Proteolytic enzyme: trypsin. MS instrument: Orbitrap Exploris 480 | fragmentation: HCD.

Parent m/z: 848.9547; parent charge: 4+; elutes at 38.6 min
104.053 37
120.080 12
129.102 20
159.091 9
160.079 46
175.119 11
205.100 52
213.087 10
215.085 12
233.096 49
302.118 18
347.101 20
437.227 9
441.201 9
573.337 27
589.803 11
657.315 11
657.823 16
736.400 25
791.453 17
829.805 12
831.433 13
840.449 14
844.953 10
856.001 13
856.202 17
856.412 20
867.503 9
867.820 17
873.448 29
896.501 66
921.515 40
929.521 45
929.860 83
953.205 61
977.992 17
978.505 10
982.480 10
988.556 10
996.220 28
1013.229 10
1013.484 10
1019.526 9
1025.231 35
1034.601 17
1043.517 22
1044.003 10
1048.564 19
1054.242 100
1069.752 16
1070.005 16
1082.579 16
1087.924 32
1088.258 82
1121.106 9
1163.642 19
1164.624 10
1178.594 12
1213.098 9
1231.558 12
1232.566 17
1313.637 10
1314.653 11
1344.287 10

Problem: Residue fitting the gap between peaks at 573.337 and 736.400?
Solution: The step is 163.063; tyrosine (Y) has residue mass 163.063 and matches it.

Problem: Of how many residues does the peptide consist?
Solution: Residues: 30.

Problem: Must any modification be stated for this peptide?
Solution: No, there is none to report.

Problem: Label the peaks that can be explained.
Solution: y(1) +R (175.119) | y(5) (573.337) | y(6) +Y (736.400) | y(8) +GK (921.515) | y(9) +L (1034.601) | y(10) +E (1163.642) | y(20)^3 (791.453) | y(21)^3 +D (829.805) | y(23)^3 +SI (896.501) | y(24)^3 +V (929.521) | y(25)^3 +A (953.205) | y(26)^3 +E (996.220) | y(27)^3 +S (1025.231) | y(28)^3 +S (1054.242) | y(29)^3 +T (1087.924) | b(2) +MT (233.096) | b(2)-H2O (215.085) | b(3)-H2O (302.118) | b(12)-NH3 (1231.558) | a(2) (205.100) | imm(M) (104.053) | y(24)^3 isotope (929.860) | y(29)^3 isotope (1088.258) | b(12)-NH3 isotope (1232.566)

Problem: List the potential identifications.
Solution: MTSSEAVSIDLNRPMKEVLKELGKYPVTTR (0.99)

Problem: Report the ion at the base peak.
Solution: The ion y(28)^3 accounts for m/z 1054.242: the last 28 residues (SSEAVSIDLNRPMKEVLKELGKYPVTTR), charge 3+.

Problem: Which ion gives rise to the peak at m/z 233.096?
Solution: The peak at m/z 233.096 is assigned to b(2), which represents the first 2 residues (MT), charge 1+.